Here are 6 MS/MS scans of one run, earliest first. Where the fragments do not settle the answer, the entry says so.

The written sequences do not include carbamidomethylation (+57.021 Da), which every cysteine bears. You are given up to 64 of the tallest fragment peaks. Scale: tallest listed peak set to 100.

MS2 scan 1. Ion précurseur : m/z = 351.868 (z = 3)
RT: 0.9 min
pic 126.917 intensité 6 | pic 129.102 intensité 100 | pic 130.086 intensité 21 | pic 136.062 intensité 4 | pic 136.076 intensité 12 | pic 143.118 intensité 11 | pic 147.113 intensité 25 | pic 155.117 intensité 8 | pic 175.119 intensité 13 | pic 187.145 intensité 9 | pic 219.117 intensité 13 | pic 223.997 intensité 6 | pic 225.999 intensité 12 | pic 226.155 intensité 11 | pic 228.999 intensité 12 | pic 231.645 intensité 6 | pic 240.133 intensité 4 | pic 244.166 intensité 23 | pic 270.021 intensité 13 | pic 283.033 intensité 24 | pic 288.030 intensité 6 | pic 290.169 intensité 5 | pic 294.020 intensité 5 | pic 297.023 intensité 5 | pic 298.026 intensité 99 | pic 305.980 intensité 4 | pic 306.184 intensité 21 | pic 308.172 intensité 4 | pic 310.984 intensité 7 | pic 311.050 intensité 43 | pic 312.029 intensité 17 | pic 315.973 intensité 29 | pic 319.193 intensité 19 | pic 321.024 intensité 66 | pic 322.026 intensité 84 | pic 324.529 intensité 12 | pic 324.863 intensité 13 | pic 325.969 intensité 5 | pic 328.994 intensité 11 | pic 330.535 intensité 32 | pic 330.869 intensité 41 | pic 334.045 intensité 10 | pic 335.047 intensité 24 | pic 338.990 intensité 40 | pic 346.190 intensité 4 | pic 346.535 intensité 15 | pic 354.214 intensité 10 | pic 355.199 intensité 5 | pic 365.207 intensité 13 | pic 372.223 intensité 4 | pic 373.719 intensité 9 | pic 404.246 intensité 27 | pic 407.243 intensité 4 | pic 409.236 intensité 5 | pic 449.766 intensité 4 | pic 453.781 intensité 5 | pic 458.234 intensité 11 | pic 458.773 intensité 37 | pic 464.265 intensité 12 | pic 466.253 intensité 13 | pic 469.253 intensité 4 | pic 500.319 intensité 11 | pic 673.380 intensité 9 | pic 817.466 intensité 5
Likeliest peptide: M[+15.9949]VGLHKQPK (highly likely, 90%)
Fragment matches:
y(1)-18	129.10
y(1)-17	130.09
y(1)	147.11
a(2)	219.12
y(2)-18	226.16
b(3)-64	240.13
y(2)	244.17
y(5)(2+)	319.19
prec-64(3+)	330.54
prec-17(3+)	346.19
y(3)-18	354.21
y(3)-17	355.20
y(3)	372.22
y(7)(2+)	404.25
y(8)(2+)	453.78
y(4)	500.32

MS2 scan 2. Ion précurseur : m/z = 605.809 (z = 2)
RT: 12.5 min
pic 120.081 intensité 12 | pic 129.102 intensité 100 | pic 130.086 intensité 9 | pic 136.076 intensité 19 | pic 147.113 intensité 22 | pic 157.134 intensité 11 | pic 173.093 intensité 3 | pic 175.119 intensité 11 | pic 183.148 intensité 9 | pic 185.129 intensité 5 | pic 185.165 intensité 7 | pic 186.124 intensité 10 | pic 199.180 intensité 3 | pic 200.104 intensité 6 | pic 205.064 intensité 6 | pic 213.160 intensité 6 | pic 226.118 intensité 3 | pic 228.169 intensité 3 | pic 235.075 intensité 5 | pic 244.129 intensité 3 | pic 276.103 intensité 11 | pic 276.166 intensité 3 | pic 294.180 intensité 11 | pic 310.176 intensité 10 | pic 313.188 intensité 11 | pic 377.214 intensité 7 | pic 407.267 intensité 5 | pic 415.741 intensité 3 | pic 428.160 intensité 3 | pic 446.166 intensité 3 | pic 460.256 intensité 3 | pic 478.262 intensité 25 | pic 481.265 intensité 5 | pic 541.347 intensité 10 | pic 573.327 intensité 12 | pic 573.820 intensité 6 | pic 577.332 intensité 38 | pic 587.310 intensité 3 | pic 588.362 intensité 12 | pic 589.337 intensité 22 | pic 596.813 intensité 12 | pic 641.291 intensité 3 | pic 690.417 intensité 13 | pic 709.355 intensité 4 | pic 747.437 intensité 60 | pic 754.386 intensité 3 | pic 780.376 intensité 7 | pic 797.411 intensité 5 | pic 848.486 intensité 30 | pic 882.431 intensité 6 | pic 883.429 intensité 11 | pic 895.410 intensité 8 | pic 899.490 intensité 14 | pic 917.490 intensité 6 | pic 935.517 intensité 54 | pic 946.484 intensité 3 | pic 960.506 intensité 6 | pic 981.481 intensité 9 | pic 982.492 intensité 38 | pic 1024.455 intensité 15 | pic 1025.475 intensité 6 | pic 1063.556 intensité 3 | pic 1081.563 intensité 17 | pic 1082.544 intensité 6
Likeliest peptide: AGM[+15.9949]STGIVTTTR (about even, 50%) / AGM[+15.9949]STGLVTTTR (about even, 50%)
Fragment matches (top candidate):
y(1)	175.12
b(3)	276.10
y(2)	276.17
y(3)	377.21
y(8)-18(2+)	415.74
b(5)-18	446.17
y(4)-18	460.26
y(4)	478.26
y(5)	577.33
y(6)	690.42
y(7)	747.44
y(8)	848.49
y(9)	935.52
y(10)	1082.54

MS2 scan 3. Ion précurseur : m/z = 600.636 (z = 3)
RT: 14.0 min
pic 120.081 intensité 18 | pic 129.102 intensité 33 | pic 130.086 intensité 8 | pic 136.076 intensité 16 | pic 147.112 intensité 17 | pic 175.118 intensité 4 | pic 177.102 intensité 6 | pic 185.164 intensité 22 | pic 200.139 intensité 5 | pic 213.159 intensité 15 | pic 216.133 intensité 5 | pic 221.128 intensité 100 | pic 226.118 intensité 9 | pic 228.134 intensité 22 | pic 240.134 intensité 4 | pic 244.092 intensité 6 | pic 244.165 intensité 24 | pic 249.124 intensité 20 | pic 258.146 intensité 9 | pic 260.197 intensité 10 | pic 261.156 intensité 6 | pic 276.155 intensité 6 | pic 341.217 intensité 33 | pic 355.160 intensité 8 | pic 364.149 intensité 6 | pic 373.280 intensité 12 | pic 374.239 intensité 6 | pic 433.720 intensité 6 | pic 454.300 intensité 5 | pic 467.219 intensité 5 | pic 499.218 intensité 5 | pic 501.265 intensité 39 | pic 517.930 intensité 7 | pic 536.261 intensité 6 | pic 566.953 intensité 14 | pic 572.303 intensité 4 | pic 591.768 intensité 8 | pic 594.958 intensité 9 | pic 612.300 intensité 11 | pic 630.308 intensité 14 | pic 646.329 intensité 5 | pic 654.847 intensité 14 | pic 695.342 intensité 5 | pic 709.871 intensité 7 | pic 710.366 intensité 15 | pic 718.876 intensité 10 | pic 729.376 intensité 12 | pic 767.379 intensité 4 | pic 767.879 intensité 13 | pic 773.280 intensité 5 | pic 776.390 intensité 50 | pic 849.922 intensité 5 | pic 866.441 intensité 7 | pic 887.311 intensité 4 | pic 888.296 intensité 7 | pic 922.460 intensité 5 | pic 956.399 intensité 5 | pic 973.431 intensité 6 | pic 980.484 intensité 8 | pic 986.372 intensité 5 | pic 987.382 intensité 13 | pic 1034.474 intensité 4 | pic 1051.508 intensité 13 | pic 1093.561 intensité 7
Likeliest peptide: TFDQSKLNHVEPQEK (almost certain, 99%)
Fragment matches:
immonium F	120.08
y(1)-18	129.10
y(1)-17	130.09
y(1)	147.11
int. LN-28	200.14
int. SK	216.13
a(2)	221.13
int. PQ	226.12
int. LN	228.13
int. DQ	244.09
b(2)	249.12
y(2)-18	258.15
y(2)	276.16
int. EPQ	355.16
b(3)	364.15
y(7)(2+)	433.72
y(4)	501.27
y(13)(3+)	517.93
b(9)(2+)	536.26
y(14)(3+)	566.95
prec-17(3+)	594.96
y(5)-18	612.30
y(5)	630.31
y(11)-17(2+)	646.33
y(11)(2+)	654.85
y(12)-18(2+)	709.87
y(12)-17(2+)	710.37
y(12)(2+)	718.88
y(6)	729.38
y(13)-18(2+)	767.38
y(13)-17(2+)	767.88
y(13)(2+)	776.39
y(14)(2+)	849.92
y(7)	866.44
y(8)	980.48
y(9)	1093.56

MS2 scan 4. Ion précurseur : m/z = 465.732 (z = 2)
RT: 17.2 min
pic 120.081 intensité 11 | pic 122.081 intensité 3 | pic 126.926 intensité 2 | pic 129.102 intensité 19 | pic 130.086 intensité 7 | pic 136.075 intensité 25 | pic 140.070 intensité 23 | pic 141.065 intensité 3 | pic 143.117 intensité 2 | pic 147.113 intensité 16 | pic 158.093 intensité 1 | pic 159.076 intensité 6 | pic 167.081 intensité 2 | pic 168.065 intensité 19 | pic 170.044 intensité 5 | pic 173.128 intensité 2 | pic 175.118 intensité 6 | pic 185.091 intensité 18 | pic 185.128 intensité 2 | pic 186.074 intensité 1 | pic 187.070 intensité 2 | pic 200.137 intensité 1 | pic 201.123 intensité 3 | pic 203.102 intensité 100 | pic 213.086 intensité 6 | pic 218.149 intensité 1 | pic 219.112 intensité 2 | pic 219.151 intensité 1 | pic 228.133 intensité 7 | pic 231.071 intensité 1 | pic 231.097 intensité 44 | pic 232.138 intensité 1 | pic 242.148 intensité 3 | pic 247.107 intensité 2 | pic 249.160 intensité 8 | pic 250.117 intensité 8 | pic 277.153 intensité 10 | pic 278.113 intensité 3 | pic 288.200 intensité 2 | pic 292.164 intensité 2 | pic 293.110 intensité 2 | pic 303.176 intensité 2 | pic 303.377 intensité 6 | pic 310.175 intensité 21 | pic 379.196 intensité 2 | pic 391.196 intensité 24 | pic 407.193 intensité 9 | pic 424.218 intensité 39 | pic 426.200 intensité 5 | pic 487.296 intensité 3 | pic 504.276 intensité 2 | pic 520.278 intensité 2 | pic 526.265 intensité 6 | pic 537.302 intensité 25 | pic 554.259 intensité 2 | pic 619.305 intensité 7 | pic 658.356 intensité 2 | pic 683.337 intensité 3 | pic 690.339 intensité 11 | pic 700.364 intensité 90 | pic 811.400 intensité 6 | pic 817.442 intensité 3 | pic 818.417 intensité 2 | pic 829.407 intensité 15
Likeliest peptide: TEYLNYK (almost certain, 99%)
Fragment matches:
y(1)-18	129.10
y(1)-17	130.09
immonium Y	136.08
y(1)	147.11
int. LN-28	200.14
a(2)	203.10
b(2)-18	213.09
int. LN	228.13
b(2)	231.10
int. YL-28	249.16
int. NY-28	250.12
int. YL	277.15
int. NY	278.11
y(2)-18	292.16
int. EY	293.11
y(2)	310.18
int. YLN	391.20
y(3)-17	407.19
y(3)	424.22
y(4)-17	520.28
y(4)	537.30
int. YLNY	554.26
y(5)-17	683.34
y(5)	700.36
y(6)-18	811.40
y(6)	829.41

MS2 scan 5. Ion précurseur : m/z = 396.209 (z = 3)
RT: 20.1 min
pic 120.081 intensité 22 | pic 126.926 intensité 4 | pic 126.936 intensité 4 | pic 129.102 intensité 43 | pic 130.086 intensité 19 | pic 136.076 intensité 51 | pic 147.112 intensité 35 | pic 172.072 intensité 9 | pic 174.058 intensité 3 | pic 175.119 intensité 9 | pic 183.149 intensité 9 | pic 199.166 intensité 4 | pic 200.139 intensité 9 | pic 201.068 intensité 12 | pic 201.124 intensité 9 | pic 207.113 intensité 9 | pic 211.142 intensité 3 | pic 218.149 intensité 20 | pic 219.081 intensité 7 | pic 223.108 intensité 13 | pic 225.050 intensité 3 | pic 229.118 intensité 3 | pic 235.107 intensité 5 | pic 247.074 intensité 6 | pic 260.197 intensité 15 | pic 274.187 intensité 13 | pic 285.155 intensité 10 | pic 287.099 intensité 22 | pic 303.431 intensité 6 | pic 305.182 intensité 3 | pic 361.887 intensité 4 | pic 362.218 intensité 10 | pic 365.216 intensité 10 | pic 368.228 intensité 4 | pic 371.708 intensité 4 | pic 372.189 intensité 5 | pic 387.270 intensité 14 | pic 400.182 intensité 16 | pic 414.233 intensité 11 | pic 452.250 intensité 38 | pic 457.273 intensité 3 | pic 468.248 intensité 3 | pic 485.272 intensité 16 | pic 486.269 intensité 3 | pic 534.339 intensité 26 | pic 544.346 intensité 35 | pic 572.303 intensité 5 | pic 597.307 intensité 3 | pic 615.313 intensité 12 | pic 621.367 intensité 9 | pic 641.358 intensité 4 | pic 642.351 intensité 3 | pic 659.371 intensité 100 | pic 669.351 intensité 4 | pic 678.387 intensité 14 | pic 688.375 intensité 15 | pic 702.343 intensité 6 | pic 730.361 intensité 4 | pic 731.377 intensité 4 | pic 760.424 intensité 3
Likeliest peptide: KLGDASYSFAK (almost certain, 99%)
Fragment matches:
immonium F	120.08
y(1)-18	129.10
y(1)-17	130.09
immonium Y	136.08
y(1)	147.11
y(2)-18	200.14
y(2)-17	201.12
y(2)	218.15
y(3)	365.22
b(4)	414.23
y(4)	452.25
a(5)	457.27
b(5)-17	468.25
b(5)	485.27
b(6)	572.30
y(5)-18	597.31
y(5)	615.31
y(6)	702.34
Probable second peptide in the scan: NGSFLVR, 2+, precursor 396.72. Ions: b(2) 172.07, y(1) 175.12, y(2) 274.19, y(3) 387.27, y(4) 534.34, y(5) 621.37, y(6) 678.39

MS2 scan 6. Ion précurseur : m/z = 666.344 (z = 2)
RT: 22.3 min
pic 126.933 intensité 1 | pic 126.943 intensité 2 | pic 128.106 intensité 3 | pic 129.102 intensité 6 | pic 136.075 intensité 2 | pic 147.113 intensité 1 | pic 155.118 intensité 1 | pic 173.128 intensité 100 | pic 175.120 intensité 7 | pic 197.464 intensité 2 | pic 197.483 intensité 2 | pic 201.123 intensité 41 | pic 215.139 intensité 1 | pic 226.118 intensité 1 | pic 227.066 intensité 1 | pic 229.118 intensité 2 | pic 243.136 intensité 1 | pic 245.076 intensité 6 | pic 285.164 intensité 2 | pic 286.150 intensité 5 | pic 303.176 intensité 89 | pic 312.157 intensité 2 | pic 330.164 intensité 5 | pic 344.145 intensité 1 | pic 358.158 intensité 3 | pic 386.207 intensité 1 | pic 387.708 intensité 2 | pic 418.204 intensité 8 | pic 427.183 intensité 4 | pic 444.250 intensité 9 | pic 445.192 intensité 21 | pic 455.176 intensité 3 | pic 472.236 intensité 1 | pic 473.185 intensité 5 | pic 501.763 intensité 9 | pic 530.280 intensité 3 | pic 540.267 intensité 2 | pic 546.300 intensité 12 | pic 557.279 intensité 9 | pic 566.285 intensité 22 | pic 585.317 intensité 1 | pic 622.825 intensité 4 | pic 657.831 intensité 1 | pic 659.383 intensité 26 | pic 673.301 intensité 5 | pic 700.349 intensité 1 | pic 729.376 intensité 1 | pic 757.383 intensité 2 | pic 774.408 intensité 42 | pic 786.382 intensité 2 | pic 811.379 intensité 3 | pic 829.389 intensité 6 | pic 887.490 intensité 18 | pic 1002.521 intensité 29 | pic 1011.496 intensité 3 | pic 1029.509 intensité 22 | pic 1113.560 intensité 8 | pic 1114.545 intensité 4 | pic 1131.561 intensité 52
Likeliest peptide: SIEDIDLKDQR (almost certain, 99%)
Fragment matches:
a(2)	173.13
y(1)	175.12
b(2)	201.12
int. ED-18	227.07
int. DI	229.12
int. ED	245.08
y(2)-18	285.16
y(2)-17	286.15
y(2)	303.18
b(3)-18	312.16
b(3)	330.16
int. DID	344.15
int. IED	358.16
y(6)(2+)	387.71
y(3)	418.20
b(4)-18	427.18
y(7)(2+)	444.25
b(4)	445.19
int. DLKD	472.24
int. EDID	473.19
y(8)(2+)	501.76
b(5)-18	540.27
y(4)	546.30
y(9)-18(2+)	557.28
y(9)(2+)	566.29
y(10)(2+)	622.83
prec-17(2+)	657.83
y(5)	659.38
b(6)	673.30
y(6)-17	757.38
y(6)	774.41
b(7)	786.38
y(7)	887.49
y(8)	1002.52
b(9)-18	1011.50
b(9)	1029.51
y(9)-18	1113.56
y(9)-17	1114.55
y(9)	1131.56

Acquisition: The digesting enzyme was trypsin. Fragmentation type: HCD.